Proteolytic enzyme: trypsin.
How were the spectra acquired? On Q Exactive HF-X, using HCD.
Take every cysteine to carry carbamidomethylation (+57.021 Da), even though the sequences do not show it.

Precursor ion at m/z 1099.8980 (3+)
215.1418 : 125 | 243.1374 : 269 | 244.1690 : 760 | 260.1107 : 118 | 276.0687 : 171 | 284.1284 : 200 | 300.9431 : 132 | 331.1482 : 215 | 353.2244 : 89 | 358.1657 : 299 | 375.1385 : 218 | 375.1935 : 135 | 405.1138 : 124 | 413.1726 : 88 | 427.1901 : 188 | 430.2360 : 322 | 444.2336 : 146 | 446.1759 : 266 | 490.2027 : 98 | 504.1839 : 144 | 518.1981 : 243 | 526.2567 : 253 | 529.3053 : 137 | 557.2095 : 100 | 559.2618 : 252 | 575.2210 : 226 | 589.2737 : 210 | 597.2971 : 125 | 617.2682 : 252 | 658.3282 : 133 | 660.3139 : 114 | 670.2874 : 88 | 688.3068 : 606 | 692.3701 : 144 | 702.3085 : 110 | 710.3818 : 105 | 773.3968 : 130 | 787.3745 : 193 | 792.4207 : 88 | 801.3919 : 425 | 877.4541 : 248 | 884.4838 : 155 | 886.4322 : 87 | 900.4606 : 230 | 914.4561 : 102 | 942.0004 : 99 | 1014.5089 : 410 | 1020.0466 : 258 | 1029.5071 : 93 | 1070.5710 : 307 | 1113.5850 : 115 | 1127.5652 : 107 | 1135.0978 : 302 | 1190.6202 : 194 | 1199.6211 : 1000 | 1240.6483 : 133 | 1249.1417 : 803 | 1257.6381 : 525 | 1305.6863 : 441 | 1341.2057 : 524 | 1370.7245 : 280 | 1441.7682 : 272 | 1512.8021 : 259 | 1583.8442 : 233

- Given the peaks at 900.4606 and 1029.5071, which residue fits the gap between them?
  For a gap of 129.0465, the match is glutamate (E), with residue mass 129.0426.

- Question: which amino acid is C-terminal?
  The residue is lysine (K).

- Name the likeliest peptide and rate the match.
  - LEDCVALVEETGVDALAAALGSVHGQYVGEPK [0.99]

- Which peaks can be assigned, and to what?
  y24++: 1199.6211
y25++: 1249.1417
y2: 244.1690
b6: 688.3068
y12: 1257.6381
y27++: 1341.2057
y26++: 1305.6863
b7: 801.3919
y9: 1014.5089
y4: 430.2360
y22++: 1070.5710
y23++: 1135.0978
b3: 358.1657
y13: 1370.7245
y14: 1441.7682
b2: 243.1374
DCVA internal: 446.1759
y15: 1512.8021
y21++: 1020.0466
b5: 617.2682
y8: 877.4541
b4: 518.1981
y16: 1583.8442
b8: 900.4606
DCV internal: 375.1385
CVA internal: 331.1482
a5: 589.2737
GEP internal: 284.1284
DC internal: 276.0687
y18++: 884.4838
CVAL internal: 444.2336
y6: 692.3701
EDCV internal: 504.1839
y5: 529.3053
a7: 773.3968
a2: 215.1418
EDC internal: 405.1138
CV internal: 260.1107
y10: 1113.5850
a6: 660.3139
y19++: 942.0004
a4: 490.2027
b9: 1029.5071
y16++: 792.4207

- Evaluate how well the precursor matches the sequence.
  theoretical_mz=1099.8818; error=+14.8 ppm.